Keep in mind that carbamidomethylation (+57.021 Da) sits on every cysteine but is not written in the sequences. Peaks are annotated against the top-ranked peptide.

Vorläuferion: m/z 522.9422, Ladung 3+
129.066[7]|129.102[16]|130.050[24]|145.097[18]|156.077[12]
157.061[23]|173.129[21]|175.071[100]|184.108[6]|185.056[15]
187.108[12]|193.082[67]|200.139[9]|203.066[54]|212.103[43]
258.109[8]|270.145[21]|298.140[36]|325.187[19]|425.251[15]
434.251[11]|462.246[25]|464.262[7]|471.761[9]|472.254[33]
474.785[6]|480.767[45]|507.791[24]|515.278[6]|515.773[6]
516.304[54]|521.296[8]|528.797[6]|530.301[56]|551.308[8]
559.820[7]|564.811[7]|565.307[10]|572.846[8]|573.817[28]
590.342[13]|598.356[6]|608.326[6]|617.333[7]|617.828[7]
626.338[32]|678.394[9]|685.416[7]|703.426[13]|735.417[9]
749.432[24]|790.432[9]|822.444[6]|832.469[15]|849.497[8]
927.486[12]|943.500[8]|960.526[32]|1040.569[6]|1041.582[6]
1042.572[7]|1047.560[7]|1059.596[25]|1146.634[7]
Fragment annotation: 175.071 is a(2)+, 185.056 is b(2)-H2O+, 193.082 is y(2)+, 203.066 is b(2)+, 298.140 is b(3)-H2O+, 325.187 is internal IPN, 462.246 is internal PNLH, 565.307 is b(10)-H2O++, 590.342 is internal PNLHK, 617.333 is y(11)-H2O++, 617.828 is y(11)-NH3++, 626.338 is y(11)++, 703.426 is internal PNLHKL, 790.432 is y(7)+, 927.486 is y(8)+, 1040.569 is y(9)+
Candidate peptides:
#1 DSIPNLHKLEQVSS 0.90
PTMs: none
Bonds covered: 6 of 13
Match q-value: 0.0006
Precursor neutral mass: 1565.805 Da
Residues whose order the peaks leave open: D1-S2, P4-N5, K8-V12

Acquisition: Proteins were proteolysed with Asp-N. Acquisition: HCD on Orbitrap Exploris 480.